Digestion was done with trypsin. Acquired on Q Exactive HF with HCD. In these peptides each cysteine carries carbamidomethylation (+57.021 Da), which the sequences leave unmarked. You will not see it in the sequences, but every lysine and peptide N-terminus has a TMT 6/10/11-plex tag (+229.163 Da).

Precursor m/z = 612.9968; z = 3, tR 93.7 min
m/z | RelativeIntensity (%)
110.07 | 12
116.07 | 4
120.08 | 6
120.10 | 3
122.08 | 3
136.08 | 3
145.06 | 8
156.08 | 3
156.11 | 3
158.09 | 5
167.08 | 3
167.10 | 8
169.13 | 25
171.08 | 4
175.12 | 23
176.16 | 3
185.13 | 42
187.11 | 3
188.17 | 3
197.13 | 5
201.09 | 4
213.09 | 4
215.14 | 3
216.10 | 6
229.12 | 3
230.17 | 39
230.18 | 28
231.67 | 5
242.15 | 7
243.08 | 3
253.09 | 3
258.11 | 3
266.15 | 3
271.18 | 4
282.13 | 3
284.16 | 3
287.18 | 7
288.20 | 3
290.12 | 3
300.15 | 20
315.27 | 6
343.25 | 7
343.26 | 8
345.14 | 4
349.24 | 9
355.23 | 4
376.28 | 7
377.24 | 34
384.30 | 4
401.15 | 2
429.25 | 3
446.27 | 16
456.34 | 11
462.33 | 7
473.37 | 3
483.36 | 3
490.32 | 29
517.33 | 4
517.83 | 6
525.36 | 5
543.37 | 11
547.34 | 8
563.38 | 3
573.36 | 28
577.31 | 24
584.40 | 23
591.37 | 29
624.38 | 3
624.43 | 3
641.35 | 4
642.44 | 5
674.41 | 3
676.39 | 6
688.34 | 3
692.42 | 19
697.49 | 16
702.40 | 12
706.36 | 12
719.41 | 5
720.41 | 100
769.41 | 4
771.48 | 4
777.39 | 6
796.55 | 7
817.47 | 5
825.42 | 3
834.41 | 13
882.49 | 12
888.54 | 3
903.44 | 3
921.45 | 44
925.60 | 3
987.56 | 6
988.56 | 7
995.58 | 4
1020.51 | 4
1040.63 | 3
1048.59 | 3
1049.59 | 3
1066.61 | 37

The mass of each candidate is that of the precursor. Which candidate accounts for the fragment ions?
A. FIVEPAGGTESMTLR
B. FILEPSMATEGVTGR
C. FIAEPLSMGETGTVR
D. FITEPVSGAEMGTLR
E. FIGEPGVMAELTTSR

D, sequence FITEPVSGAEMGTLR. Matched fragment ions of the b and y series: 4 for A, 4 for B, 4 for C, 14 for D and 5 for E.

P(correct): 99%
Fragment assignments:
- b4, 720.41
- y9, 921.45
- whole tag, 230.17
- b1, 377.24
- b2, 490.32
- b3, 591.37
- b3-H2O, 573.36
- internal PV-CO, 169.13
- y5, 577.31
- y1, 175.12
- a4, 692.42
- y4, 446.27
- y8, 834.41
- b4-H2O, 702.40
- y6, 706.36
- a1, 349.24
- internal SG, 145.06
- a2, 462.33
- y7, 777.39
- internal SGA, 216.10
- Imm-F, 120.08
- internal PV, 197.13
- y1-NH3, 158.09
- b5, 817.47
- y2-NH3, 271.18
- internal AE, 201.09
- internal SGAE, 345.14
- y10, 1020.51
- y9-H2O, 903.44
- y6-H2O, 688.34
- y4-NH3, 429.25
- internal VS, 187.11
- y2, 288.20
- internal IT, 215.14
- internal PVS, 284.16
- a3, 563.38
- internal PVS-H2O, 266.15
- internal GAE, 258.11
- internal MGT, 290.12